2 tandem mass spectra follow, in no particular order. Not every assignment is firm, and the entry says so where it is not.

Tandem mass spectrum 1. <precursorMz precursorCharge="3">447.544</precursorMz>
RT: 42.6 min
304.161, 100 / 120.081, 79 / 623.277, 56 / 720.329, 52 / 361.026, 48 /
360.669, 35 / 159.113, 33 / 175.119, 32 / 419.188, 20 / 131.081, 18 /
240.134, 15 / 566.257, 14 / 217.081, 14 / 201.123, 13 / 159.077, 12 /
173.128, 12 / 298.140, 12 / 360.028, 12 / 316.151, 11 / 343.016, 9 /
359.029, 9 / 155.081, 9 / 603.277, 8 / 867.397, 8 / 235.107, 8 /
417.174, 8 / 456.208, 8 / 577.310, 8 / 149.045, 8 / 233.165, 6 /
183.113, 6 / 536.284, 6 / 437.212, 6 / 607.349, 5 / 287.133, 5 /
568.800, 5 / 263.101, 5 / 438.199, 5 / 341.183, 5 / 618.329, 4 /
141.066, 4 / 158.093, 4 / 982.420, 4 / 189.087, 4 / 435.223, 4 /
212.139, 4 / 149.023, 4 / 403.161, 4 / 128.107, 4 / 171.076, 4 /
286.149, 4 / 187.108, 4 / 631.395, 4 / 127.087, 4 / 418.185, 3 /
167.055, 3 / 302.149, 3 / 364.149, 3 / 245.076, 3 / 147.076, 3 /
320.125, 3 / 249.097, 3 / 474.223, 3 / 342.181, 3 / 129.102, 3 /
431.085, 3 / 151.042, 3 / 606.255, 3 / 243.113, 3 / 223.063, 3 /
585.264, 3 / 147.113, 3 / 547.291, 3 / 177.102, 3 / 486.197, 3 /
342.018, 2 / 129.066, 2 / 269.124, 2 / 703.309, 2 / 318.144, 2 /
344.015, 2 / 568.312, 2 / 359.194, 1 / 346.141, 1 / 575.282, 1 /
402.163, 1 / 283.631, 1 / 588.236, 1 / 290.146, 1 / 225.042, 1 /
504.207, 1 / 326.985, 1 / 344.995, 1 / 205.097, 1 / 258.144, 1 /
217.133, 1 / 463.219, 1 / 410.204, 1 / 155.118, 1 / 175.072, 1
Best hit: GTVTDFPGFDER (99%)
Molecular formula: C59H85N15O21; Calculated mass: 1339.6044 Da; Explained intensity: 71%; Order not shown by the fragments: G1-T2
Annotation: imm(F) = 120.081; int. PG-CO = 127.087; a2 = 131.081; b2-H2O = 141.066; int. PG = 155.081; y1-NH3 = 158.093; b2 = 159.077; int. TV-CO = 173.128; y1 = 175.119; int. GF-CO = 177.102; int. TV-H2O = 183.113; int. TD-CO = 189.087; int. TV = 201.123; int. GF = 205.097; int. TD = 217.081; int. DF-CO = 235.107; b3-H2O = 240.134; int. DE = 245.076; b3 = 258.144; int. DF = 263.101; y4²⁺ = 283.631; y2-H2O = 286.149; y2-NH3 = 287.133; int. VTD-H2O = 298.140; int. FPG = 302.149; y2 = 304.161; int. VTD = 316.151; int. GFD = 320.125; b4-H2O = 341.183; int. TDF-H2O = 346.141; b4 = 359.194; y6²⁺ = 360.669; int. TDF = 364.149; y3-NH3 = 402.163; int. DFPG = 417.174; y3 = 419.188; b5-H2O = 456.208; int. VTDF = 463.219; b5 = 474.223; y4 = 566.257; b6-H2O = 603.277; y5-NH3 = 606.255; y5 = 623.277; y6-NH3 = 703.309; y6 = 720.329; y7 = 867.397; y8 = 982.420

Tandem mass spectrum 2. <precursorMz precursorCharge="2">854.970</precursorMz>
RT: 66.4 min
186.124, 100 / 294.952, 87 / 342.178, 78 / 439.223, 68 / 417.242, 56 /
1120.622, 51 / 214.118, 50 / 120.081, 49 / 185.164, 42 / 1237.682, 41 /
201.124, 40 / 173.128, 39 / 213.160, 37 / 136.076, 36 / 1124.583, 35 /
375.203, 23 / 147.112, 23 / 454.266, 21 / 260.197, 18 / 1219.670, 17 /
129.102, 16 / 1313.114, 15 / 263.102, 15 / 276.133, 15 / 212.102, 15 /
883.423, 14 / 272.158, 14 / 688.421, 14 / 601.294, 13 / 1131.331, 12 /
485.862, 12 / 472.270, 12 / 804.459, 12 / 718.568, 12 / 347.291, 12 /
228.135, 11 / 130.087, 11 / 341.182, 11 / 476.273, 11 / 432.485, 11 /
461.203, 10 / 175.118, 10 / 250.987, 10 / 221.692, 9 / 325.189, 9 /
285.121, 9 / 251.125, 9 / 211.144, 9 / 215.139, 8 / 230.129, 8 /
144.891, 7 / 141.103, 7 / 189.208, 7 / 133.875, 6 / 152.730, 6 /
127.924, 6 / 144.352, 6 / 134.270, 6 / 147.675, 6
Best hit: SLTGLLSSFVEVESIK (80%)
Annotation: imm(F) = 120.081; y1-H2O = 129.102; y1-NH3 = 130.087; y1 = 147.112; a2 = 173.128; b2 = 201.124; y2 = 260.197; int. LTG = 272.158; b4-H2O = 341.182; b5-H2O = 454.266; b5 = 472.270; y4 = 476.273; y10 = 1124.583; y11-H2O = 1219.670; y11 = 1237.682

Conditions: Organisms in this study: Homo sapiens and Mus musculus. The study develops and quality-controls protocols for separating extracellular vesicles from human and mouse brain tissue and from human cerebrospinal fluid, characterising them biophysically and by proteomics. This deposited run covers the proteome of extracellular vesicles isolated from human cerebrospinal fluid. Sample details: material: cerebrospinal fluid extracellular vesicles; extract: phosphatidylserine affinity capture (MagCapture), in-gel digestion. Enzyme used for proteolysis: trypsin. The instrument in this experiment was Q Exactive HF; ions were fragmented by HCD.